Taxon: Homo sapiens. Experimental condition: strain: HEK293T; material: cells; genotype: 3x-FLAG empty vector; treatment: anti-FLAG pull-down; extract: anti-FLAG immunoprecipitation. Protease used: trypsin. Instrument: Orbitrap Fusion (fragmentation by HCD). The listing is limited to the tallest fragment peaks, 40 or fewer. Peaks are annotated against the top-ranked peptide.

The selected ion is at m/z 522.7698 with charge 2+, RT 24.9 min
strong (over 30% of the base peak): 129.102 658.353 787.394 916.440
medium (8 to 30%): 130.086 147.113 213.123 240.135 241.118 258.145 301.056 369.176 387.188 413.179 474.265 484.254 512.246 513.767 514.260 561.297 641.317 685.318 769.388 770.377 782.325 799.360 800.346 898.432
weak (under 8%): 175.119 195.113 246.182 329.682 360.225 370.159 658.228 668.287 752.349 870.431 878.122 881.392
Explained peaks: y_1 at 147.113 | y_2 at 246.182 | y_3 at 360.225 | y_4 at 474.265 | y_5 at 561.297 | y_6 at 658.353 | y_6++ at 329.682 | y_7 at 787.394 | y_8 at 916.440 | b_2 at 258.145 | b_3 at 387.188 | b_6 at 685.318 | b_7 at 799.360 | b_8 at 898.432 | y_1-H2O at 129.102 | y_1-NH3 at 130.086 | y_6-NH3 at 641.317 | y_7-H2O at 769.388 | y_7-NH3 at 770.377 | b_2-H2O at 240.135 | b_2-NH3 at 241.118 | b_3-H2O at 369.176 | b_3-NH3 at 370.159 | b_6-NH3 at 668.287 | b_7-NH3 at 782.325 | b_8-NH3 at 881.392 | a_8 at 870.431 | parent-H2O++ at 513.767 | parent-NH3++ at 514.260 | internal PSNN at 413.179 | internal PSNNV at 512.246
Peptide: KEEPSNNVK
How sure: almost certain, 99%
Mods: none
Chemical formula: C43H73N13O17
Mass error: +0.3 ppm
Species: Homo sapiens
Measured neutral mass: 1043.525 Da
Order taken from the database: none